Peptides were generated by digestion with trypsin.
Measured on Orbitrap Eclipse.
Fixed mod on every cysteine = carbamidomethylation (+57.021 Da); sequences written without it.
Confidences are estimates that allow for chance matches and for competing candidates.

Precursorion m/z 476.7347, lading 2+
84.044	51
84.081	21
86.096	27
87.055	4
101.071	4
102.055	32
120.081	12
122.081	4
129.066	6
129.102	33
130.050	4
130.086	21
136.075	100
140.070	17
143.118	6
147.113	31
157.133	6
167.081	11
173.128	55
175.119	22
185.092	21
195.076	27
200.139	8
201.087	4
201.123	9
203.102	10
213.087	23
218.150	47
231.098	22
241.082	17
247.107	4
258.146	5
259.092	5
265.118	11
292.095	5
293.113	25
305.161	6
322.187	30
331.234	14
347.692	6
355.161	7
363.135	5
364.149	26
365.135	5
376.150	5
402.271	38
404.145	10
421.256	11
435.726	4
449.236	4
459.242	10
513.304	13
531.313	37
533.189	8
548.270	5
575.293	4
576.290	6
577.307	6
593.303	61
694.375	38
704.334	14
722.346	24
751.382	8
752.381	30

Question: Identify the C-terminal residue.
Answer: It is lysine (K).

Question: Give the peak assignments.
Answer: 147.113 y1 +K, 218.150 y2 +A, 331.234 y3 +I, 402.271 y4 +A, 531.313 y5 +E, 694.375 y6 +Y, 347.692 y6²⁺, 259.092 b2 +EE, 129.102 y1-H2O, 130.086 y1-NH3, 200.139 y2-H2O, 201.123 y2-NH3, 513.304 y5-H2O, 241.082 b2-H2O, 404.145 b3-H2O, 533.189 b4-H2O, 102.055 a1, 231.098 a2, 201.087 int(EA), 265.118 int(EY-CO), 293.113 int(EY), 364.149 int(YEA), 84.044 imm. E-H2O, 84.081 imm. K-NH3, 86.096 imm. L/I, 136.075 imm. Y

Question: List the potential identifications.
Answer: EEYEAIAK, firm

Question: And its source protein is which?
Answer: monodehydroascorbate reductase (NADH) (KIW84_035069, A0A9D5B5F5, Pisum sativum), residues 396 to 403.

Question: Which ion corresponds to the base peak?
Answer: m/z 136.075 = imm. Y; the immonium ion of tyrosine.

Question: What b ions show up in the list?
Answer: b2.